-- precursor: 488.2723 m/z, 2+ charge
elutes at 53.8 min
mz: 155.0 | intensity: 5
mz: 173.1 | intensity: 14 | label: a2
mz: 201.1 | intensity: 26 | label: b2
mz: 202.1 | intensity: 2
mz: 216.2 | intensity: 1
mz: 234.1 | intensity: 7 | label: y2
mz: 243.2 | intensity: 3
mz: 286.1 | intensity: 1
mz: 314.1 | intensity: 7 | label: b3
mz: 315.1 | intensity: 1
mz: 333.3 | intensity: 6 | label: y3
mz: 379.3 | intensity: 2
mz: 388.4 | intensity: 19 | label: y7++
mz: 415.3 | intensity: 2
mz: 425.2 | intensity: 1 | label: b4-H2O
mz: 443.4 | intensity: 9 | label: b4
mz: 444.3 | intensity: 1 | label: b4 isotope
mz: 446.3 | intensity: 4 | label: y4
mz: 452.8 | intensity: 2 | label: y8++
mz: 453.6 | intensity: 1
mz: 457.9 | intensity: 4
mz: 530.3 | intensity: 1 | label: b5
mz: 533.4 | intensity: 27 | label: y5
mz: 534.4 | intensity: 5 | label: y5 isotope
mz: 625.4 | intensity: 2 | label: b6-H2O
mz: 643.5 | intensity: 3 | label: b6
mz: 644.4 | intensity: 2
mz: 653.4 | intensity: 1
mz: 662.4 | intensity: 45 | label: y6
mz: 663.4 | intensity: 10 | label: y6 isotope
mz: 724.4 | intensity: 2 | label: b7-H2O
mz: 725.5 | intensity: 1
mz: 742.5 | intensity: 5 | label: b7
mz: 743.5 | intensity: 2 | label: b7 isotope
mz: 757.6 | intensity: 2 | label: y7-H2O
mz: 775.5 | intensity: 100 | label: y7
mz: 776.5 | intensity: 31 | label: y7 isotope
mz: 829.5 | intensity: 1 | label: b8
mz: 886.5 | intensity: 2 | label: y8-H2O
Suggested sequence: AELESLVSK, probability 0.99
Elemental formula: C42H74N10O16
Precursor error: +1.7 ppm
Cleavages seen: 8 of 8
Protein: P146 adhesin like-protein, p97 paralog (p146, Q5ZZM3)
Neutral mass: 974.530 Da
Stretches of unproven order: none

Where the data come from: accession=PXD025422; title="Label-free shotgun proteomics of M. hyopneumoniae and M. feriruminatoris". The study's record names Mesomycoplasma hyopneumoniae 232 and Mycoplasma feriruminatoris. Conditions of this sample: strain: 232; material: cells; medium: Hayflick medium without glucose with 0.5% sodium pyruvate; time: 48 h growth. Proteolysis was carried out with trypsin. Spectra were acquired by CID fragmentation; the instrument was LTQ Orbitrap Velos. Fragment m/z values are accurate only to about 0.5.